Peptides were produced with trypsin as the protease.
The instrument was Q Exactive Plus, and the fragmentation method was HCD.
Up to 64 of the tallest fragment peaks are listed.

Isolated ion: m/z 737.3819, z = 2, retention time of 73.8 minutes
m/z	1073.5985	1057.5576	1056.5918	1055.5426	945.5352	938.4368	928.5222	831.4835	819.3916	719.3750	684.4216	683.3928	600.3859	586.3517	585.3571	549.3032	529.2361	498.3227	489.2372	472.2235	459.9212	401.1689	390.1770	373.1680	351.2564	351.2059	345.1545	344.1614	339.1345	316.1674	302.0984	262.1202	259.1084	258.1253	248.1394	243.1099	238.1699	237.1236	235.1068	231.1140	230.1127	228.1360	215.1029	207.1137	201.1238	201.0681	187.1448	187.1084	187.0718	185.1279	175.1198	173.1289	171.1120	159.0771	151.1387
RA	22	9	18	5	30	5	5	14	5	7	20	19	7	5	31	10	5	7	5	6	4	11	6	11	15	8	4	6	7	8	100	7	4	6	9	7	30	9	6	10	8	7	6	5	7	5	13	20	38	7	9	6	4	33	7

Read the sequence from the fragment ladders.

From precursor m/z 737.3819 and charge 2+, the neutral mass comes to 1472.749 Da.

We read the y series from the C-terminus, starting from water plus a proton (19.018):
y1 151.1387: +132.1209 = K(+4.03)
y2 238.1699: +87.0312 = S
y3 351.2564: +113.0865 = L/I
y4 498.3227: +147.0663 = F
y5 585.3571: +87.0344 = S
y6 684.4216: +99.0645 = V
y7 831.4835: +147.0619 = F
y8 945.5352: +114.0517 = N
y9 1073.5985: +128.0633 = Q
Mass difference, last y ion to MH+: 400.16 = an open gap

From the N-terminus, the b series, with one proton (1.007) as its origin:
b(n) 187.0718: +186.0645 = a gap (could be W, or A + D, or E + G, in either order)
b(n) 302.0984: +115.0266 = D
b(n) 401.1689: +99.0705 = V

Putting the steps together: <gap 186.0645>DVQNFVSFLSK(+4). This is not a full sequence. L = Leu or Ile.

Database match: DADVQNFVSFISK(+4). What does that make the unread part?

186.0645 = DA (calculated 186.064)
The peptide's calculated mass is 1472.745 Da.

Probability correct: 99%
Peak assignments:
mz,ion
302.0984,b3
187.0718,b2
159.0771,a2
585.3571,y5
238.1699,y2
945.5352,y8
1073.5985,y9
684.4216,y6
187.1084,int. VS
351.2564,y3
831.4835,y7
401.1689,b4
151.1387,y1
262.1202,int. NF
243.1099,int. QN
498.3227,y4
228.1360,int. VQ
201.1238,int. IS
215.1029,int. DV
390.1770,int. QNF
173.1289,int. IS-28
235.1068,int. SF
207.1137,int. SF-28
928.5222,y8-17